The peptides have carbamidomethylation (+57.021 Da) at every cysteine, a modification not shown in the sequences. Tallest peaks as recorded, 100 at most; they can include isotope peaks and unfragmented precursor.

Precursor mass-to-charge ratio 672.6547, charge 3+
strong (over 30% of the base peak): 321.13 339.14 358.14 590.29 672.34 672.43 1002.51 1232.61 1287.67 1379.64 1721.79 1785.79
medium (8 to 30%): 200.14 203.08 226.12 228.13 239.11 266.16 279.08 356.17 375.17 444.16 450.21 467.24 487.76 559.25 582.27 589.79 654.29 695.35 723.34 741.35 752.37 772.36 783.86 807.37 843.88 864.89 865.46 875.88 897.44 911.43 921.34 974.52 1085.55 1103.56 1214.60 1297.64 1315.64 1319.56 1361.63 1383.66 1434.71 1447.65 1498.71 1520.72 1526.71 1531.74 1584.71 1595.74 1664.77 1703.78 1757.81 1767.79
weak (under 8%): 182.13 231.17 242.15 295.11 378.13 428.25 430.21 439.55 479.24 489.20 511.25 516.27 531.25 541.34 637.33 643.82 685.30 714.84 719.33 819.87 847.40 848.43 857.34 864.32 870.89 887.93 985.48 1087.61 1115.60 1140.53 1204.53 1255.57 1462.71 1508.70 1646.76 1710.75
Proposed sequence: SNHKDLGIHTEM(ox)FSDGVL (prob. 99%)
Modifications: oxidation on M12
Elemental formula: C86H134N24O30S
Precursor error: +0.2 ppm
Explained intensity: 50%
Bond coverage: 14 of 17
From protein: Acetyl-CoA hydrolase (acer-1, Q18599)
Observed mass: 2014.942 Da
Residues whose order the peaks leave open: S1-H3, V17-L18
Identified fragments: 231.17 y2 | 239.11 internal HT | 266.16 internal HK | 295.11 internal M(ox)F | 321.13 b3-H2O | 339.14 b3 | 378.13 internal TEM(ox) | 450.21 b4-NH3 | 467.24 b4 | 582.27 b5 | 695.35 b6 | 752.37 b7 | 807.37 b14++ | 848.43 b8-NH3 | 864.89 b15++ | 865.46 b8 | 974.52 a9 | 985.48 b9-NH3 | 1002.51 b9 | 1085.55 b10-H2O | 1103.56 b10 | 1214.60 b11-H2O | 1232.61 b11 | 1315.64 b12-CH4SO | 1361.63 b12-H2O | 1379.64 b12 | 1462.71 b13-CH4SO | 1498.71 a13 | 1508.70 b13-H2O | 1526.71 b13 | 1595.74 b14-H2O | 1664.77 b15-CH4SO | 1710.75 b15-H2O | 1721.79 b16-CH4SO | 1767.79 b16-H2O | 1785.79 b16

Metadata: Sampled organism(s): Caenorhabditis elegans. Enzymatic digestion was performed using chymotrypsin.